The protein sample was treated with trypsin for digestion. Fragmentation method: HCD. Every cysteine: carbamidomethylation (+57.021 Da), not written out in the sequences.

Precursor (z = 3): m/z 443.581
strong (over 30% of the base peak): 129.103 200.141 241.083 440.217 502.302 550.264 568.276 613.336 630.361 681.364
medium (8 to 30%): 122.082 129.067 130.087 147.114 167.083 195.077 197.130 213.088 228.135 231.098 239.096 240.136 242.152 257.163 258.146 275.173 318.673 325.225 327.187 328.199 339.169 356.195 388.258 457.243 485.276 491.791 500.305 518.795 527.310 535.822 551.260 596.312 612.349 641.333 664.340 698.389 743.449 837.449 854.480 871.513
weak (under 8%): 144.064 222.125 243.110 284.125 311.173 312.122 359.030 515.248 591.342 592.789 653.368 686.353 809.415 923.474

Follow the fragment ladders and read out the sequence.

The precursor is at m/z 443.581, its charge is 3+, and its neutral mass is 1327.721 Da.

Beginning at water plus a proton (19.018), read the y ions from the C-terminus:
y1 147.114: +128.096 = K
y2 275.173: +128.059 = Q
y3 388.258: +113.085 = L/I
y4 502.302: +114.044 = N
y5 630.361: +128.059 = Q
y6 743.449: +113.088 = L/I
y7 871.513: +128.064 = Q
Difference between MH+ and the last y ion: 457.22 = a gap, not read here

Putting the steps together: (457.22 Da)QLQNLQK. This is not a full sequence. Each L may be isoleucine.

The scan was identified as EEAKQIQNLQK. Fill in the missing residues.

457.22: EEAK, 457.217 by calculation
Its calculated mass is 1327.710 Da, and the precursor gives 1327.721.

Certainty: 0.99
Peak labels:
y1-18	129.103
y4	502.302
b5-18	568.276
y5-17	613.336
y5	630.361
b4-18	440.217
b6-18	681.364
b2-18	241.083
AK internal	200.141
y2-17	258.146
y1	147.114
y2	275.173
y3	388.258
y2-18	257.163
y9^2+	535.822
a2	231.098
EAKQ internal	457.243
y4-17	485.276
QI internal	242.152
y9-17^2+	527.310
y1-17	130.087
y6	743.449
y7	871.513
IQN internal	356.195
y8^2+	500.305
AKQ internal	328.199
NL internal	228.135
y8-17^2+	491.791
y7-17	854.480
b3-18	312.122
b8-18	923.474
QN internal	243.110
b7-18	809.415
y10-18^2+	591.342